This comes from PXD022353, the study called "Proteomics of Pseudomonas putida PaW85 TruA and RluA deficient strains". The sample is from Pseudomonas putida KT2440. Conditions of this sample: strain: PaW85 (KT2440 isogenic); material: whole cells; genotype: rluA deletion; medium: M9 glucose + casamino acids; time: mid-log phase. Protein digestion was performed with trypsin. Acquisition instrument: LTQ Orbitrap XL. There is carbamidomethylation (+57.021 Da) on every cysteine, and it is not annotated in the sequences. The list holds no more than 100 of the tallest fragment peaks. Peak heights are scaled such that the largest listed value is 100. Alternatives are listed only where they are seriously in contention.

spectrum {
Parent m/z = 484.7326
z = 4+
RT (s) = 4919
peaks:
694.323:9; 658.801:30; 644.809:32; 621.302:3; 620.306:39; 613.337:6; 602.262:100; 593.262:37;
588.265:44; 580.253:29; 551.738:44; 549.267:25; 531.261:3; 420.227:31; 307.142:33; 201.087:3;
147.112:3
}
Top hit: SEDREERAETIAELCK (strong)
Mass error: +0.5 ppm; Bond coverage: 7 of 15; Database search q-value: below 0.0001; Protein: RNA binding protein (PP_4720, Q88DU9); Location: 53-68; Order not shown by the fragments: S1-E9
Annotated peaks: 147.112: y1+, 201.087: int AE, 307.142: y2+, 420.227: y3+, 531.261: y4-H2O+, 549.267: y4+, 551.738: b9++, 593.262: b10-H2O++, 602.262: b10++, 620.306: y5+, 658.801: b11++, 694.323: b12++